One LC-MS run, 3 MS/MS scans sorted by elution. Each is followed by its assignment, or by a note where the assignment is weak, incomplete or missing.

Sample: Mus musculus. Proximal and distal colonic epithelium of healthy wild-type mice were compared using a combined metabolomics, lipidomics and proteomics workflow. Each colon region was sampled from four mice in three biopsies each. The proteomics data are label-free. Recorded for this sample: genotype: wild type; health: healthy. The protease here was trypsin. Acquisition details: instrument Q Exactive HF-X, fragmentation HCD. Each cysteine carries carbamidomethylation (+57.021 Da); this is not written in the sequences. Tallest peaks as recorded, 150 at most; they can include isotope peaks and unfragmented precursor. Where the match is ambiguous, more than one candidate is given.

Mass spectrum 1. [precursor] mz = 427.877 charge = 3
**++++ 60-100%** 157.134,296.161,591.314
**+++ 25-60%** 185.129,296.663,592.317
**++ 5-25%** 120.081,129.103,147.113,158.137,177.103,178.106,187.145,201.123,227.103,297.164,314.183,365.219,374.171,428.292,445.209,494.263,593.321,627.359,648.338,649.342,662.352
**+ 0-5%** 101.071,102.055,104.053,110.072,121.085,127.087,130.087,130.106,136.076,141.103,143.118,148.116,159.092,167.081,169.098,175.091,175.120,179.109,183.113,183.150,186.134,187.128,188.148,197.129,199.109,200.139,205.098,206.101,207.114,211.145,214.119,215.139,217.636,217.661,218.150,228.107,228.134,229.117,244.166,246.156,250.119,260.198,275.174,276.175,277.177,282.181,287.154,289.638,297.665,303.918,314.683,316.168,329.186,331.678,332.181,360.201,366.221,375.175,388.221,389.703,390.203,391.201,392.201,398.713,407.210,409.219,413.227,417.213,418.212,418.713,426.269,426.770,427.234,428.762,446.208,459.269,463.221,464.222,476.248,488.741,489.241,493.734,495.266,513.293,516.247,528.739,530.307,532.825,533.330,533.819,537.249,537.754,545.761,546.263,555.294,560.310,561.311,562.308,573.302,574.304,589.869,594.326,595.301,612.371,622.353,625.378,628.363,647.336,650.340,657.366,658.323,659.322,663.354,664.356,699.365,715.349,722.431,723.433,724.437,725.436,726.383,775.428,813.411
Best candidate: no reliable match

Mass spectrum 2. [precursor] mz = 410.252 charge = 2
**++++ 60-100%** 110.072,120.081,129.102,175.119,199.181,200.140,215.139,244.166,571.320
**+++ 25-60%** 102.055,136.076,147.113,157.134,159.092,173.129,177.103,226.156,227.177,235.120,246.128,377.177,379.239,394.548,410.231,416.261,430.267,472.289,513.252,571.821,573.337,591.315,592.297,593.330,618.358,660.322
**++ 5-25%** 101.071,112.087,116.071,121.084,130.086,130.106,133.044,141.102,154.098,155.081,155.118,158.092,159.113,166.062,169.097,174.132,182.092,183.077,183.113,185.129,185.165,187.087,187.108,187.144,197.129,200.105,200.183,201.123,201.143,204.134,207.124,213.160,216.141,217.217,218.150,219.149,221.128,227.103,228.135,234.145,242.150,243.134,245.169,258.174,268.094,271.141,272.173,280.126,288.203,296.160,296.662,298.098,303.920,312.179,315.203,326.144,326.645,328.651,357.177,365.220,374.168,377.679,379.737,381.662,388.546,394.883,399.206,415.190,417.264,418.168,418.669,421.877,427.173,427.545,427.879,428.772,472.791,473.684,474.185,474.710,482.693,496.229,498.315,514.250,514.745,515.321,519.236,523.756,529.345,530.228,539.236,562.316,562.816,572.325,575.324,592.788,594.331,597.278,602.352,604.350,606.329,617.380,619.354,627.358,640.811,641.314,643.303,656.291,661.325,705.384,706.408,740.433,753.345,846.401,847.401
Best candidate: LLYPVSK, probability 0.75
Marked peaks: y1-H2O 129.102, y1-NH3 130.086, y1-H2O iso1 130.106, Imm-Y 136.076, y1 147.113, a2 199.181, a2 iso1 200.183, y4-NH3++ 207.124, b2 227.177, y2 234.145, y3-H2O 315.203, y4 430.267, y5-H2O 575.324, y5 593.330, y5 iso1 594.331, y6 706.408

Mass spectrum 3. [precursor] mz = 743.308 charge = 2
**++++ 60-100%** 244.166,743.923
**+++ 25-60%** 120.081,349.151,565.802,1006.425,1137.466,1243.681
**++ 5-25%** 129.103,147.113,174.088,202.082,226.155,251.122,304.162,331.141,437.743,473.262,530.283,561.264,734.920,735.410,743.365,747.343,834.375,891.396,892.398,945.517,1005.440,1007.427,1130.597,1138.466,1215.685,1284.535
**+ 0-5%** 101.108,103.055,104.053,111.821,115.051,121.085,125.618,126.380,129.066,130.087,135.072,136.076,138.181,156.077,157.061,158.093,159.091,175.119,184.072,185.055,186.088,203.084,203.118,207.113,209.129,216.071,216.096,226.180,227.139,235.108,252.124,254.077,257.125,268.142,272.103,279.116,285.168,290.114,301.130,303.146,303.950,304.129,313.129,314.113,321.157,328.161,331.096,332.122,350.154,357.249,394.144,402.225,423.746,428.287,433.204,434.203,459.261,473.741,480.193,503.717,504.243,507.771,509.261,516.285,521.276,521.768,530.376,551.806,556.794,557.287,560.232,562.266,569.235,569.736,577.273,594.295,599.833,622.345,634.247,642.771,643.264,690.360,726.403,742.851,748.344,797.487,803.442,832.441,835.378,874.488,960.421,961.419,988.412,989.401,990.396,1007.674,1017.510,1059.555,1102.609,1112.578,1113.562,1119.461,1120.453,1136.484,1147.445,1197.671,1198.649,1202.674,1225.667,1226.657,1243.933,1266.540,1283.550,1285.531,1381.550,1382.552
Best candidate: GYQMPEDDSRCK, probability 0.25
Marked peaks: Imm-K 101.108, Imm-M 104.053, y1-H2O 129.103, y1-NH3 130.087, Imm-Y 136.076, y1 147.113, y2-NH3 290.114, a3 321.157, b3-H2O 331.141, b3-NH3 332.122, b3 349.151, b3 iso1 350.154, b4 480.193, y8++ 503.717, y9-H2O++ 560.232, y9++ 569.235, y9++ iso1 569.736, y8-H2O 988.412, y8-NH3 989.401, y8-NH3 iso1 990.396, y8 1006.425, y8 iso1 1007.427, y9-H2O 1119.461, y9 1137.466, y9 iso1 1138.466
Likely co-fragmented peptide: NSFMNGSWGAEER, charge 2, m/z 742.82; its peaks: y1 175.119, b2 202.082, y2 304.162, y3 433.204, y4 504.243, y5 561.264, y6 747.343, y7 834.375, y8 891.396, y9 1005.440, y10 1136.484, y11 1283.550